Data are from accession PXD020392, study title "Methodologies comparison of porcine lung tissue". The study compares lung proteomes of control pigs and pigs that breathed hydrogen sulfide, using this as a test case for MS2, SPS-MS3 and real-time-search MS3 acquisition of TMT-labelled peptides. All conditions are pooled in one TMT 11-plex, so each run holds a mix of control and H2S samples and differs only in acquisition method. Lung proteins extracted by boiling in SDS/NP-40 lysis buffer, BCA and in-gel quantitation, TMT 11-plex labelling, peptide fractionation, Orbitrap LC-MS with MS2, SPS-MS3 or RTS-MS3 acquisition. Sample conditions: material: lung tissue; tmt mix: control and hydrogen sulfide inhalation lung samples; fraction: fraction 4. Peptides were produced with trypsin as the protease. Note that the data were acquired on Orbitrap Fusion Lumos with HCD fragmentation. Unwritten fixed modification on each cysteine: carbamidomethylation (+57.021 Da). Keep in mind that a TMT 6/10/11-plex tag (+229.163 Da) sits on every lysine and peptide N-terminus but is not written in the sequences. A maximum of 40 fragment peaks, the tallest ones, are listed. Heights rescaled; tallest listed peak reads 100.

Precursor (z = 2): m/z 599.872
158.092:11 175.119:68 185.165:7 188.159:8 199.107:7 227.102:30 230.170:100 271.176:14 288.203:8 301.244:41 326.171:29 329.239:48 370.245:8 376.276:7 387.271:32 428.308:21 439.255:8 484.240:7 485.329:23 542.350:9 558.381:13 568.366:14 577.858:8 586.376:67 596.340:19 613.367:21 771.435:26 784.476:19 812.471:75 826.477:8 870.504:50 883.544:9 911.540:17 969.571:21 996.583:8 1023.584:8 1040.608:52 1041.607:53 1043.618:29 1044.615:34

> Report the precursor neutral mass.
1197.729 Da, from (m/z − 1.00728) × 2.

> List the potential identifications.
VVGTPEVLR
Match confidence: 99%

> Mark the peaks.
ion	m/z
y(1)-NH3	158.092
y(1)	175.119
int TP	199.107
int PE	227.102
tag ion	230.170
y(2)-NH3	271.176
y(2)	288.203
a(1)	301.244
int PEV	326.171
b(1)	329.239
y(3)-NH3	370.245
y(3)	387.271
b(2)	428.308
int PEVL	439.255
b(3)	485.329
a(4)	558.381
b(4)-H2O	568.366
b(4)	586.376
y(5)-NH3	596.340
y(5)	613.367
y(7)	771.435
a(6)	784.476
b(6)	812.471
y(8)	870.504
a(7)	883.544
b(7)	911.540

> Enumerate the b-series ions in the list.
b1, b2, b3, b4, b6 and b7.